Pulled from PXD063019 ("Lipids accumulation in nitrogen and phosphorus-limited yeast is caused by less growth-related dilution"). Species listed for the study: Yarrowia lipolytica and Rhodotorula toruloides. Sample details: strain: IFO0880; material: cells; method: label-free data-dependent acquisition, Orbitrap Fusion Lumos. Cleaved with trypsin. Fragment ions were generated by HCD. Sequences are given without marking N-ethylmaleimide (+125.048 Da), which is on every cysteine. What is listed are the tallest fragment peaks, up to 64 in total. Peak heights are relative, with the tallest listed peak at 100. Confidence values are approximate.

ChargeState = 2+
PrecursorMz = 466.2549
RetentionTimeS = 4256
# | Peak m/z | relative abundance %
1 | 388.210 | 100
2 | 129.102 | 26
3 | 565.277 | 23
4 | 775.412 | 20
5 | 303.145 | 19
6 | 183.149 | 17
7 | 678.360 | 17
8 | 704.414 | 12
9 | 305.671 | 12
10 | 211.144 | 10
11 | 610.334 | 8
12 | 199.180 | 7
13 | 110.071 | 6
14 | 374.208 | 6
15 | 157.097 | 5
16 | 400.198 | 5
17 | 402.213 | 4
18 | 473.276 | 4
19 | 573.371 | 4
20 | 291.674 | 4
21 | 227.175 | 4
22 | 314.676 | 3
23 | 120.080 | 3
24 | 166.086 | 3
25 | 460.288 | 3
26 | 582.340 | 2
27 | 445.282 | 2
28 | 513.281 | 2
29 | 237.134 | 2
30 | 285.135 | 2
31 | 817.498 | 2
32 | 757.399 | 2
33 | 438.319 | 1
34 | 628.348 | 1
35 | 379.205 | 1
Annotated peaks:
ion	m/z
y6++	388.210
a2	129.102
y4	565.277
y6	775.412
y2	303.145
int. PL-CO	183.149
y5	678.360
int. PL	211.144
int. PLYVH	610.334
Imm-H	110.071
int. PLY	374.208
b2	157.097
int. YVH	400.198
y3	402.213
int. VPLY	473.276
Imm-F	120.080
y1	166.086
int. LYVH	513.281
int. VH	237.134
y2-H2O	285.135
Possible sequences:
1) GVPLYVHF, probability 99%
PTMs: none
Elemental formula: C47H66N10O10
Calculated mass: 930.4963 Da
Precursor error: -1.2 ppm
Intensity explained: 83%
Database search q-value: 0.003
Stretches of unproven order: G1-V2